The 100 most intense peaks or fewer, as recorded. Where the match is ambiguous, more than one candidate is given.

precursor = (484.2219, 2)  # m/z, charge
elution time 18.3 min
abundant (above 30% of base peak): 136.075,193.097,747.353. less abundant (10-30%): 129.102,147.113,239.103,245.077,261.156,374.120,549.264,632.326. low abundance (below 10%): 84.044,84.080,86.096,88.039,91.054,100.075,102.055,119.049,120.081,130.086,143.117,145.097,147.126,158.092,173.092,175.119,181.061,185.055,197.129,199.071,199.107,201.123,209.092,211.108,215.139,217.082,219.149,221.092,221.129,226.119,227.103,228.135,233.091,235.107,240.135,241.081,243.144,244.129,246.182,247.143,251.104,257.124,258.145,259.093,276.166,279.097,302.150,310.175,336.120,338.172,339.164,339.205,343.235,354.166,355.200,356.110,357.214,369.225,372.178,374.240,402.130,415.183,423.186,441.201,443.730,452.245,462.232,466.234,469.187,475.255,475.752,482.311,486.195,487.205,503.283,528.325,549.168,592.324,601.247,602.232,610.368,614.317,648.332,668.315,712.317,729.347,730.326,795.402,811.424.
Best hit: GYDEELNK
Chance of being right: 99%
Other candidates: none
PTMs: none
Chemical formula: C41H62N10O17
Theoretical neutral mass: 966.4294 Da
Mass error: -0.2 ppm
Cleavages seen: 6 of 7
Taxon: Pisum sativum
Neutral mass: 966.429 Da
Order not shown by the fragments: G1-Y2
Fragment matches:
m/z 84.044: immonium E-H2O
m/z 84.080: immonium K-NH3
m/z 86.096: immonium L/I
m/z 88.039: immonium D
m/z 102.055: immonium E
m/z 129.102: y1-H2O
m/z 130.086: y1-NH3
m/z 136.075: immonium Y
m/z 147.113: y1
m/z 193.097: a2
m/z 217.082: internal DE-CO
m/z 221.092: b2
m/z 228.135: internal LN
m/z 241.081: internal EE-H2O
m/z 243.144: y2-H2O
m/z 244.129: y2-NH3
m/z 245.077: internal DE
m/z 251.104: internal YD-CO
m/z 259.093: internal EE
m/z 261.156: y2
m/z 279.097: internal YD
m/z 336.120: b3
m/z 354.166: internal EEL-H2O
m/z 356.110: internal DEE-H2O
m/z 357.214: y3-NH3
m/z 372.178: internal EEL
m/z 374.120: internal DEE
m/z 374.240: y3
m/z 487.205: internal DEEL
m/z 503.283: y4
m/z 614.317: y5-H2O
m/z 632.326: y5
m/z 729.347: y6-H2O
m/z 730.326: y6-NH3
m/z 747.353: y6

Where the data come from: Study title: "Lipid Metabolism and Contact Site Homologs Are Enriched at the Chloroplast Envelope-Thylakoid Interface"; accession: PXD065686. Species of origin: Lathyrus oleraceus. The peptides result from digestion with trypsin. Mass spectrometer used: Orbitrap Eclipse.